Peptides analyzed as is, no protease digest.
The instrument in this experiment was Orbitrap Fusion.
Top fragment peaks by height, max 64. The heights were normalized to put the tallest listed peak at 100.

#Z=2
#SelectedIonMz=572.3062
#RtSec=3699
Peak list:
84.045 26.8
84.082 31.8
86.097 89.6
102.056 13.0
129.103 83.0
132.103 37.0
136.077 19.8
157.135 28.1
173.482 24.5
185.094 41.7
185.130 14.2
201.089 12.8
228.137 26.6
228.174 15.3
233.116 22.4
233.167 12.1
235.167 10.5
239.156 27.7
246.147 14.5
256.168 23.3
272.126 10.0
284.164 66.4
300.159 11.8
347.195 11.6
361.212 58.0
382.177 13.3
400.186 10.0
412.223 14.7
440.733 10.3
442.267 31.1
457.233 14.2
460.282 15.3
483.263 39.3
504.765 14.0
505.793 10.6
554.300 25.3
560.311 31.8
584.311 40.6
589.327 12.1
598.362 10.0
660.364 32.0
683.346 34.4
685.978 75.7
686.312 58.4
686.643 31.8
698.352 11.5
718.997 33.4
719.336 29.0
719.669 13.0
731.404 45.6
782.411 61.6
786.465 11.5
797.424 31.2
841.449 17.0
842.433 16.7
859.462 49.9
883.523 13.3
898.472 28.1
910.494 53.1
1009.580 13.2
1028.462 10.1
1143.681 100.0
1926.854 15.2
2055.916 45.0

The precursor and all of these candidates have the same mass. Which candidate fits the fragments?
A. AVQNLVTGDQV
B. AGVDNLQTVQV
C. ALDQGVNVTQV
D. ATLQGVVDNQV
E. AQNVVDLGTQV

C fits best. In terms of matched b and y ions, the counts are 3 for A, 4 for B, 9 for C, 2 for D and 5 for E.

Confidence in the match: confident
Fragment assignments:
84.045: immonium Q-NH3
86.097: immonium L/I
157.135: a_2
185.130: b_2
228.137: y_2-H2O
246.147: y_2
300.159: b_3
347.195: y_3
560.311: y_5
584.311: b_6
698.352: b_7
797.424: b_8
898.472: b_9